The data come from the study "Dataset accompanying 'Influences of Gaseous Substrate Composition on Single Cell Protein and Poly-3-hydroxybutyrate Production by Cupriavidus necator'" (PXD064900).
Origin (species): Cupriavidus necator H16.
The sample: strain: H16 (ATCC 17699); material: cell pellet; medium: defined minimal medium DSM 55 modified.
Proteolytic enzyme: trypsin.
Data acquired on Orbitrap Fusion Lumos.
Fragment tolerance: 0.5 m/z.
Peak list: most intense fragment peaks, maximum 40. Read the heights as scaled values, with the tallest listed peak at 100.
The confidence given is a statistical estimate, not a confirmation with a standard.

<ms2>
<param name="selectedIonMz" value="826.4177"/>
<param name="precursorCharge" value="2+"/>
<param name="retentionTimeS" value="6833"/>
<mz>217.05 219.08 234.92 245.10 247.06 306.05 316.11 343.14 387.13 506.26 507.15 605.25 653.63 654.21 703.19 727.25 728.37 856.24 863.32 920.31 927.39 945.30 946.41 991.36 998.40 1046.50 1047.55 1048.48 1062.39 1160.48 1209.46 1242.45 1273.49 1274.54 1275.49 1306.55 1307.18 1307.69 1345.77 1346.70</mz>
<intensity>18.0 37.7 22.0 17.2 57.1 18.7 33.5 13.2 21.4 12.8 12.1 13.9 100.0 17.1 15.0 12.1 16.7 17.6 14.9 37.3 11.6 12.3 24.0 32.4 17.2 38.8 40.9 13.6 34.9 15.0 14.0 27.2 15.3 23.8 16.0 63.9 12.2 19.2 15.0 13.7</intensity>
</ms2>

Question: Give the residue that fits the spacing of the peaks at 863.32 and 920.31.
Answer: That is a gap of 56.99, so it matches glycine (G) (residue mass 57.02).

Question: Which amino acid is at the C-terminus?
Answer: Arginine (R)

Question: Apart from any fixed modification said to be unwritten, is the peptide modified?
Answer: Yep: oxidation on M14.

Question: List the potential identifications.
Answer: FVVPFAAGGANDLM[Oxidation]AR
Confidence: confident, 99%

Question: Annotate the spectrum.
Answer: 219.08 [a2] | 247.06 [b2] | 506.26 [y4] | 605.25 [y12(2+)] | 653.63 [y13(2+)] | 703.19 [y14(2+)] | 863.32 [y8] | 920.31 [y9] | 991.36 [y10] | 1062.39 [y11] | 1209.46 [y12] | 1242.45 [b13-NH3] | 1306.55 [y13]

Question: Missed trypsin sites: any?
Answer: Count: 0.

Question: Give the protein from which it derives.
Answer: Probable extra-cytoplasmic solute receptor (H16_B2001, Q0JZP1), residues 36 to 51; the same sequence is also encoded elsewhere (other genes: 1).

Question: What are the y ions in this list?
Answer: y4, y8, y9, y10, y11, y12, y13 and y14.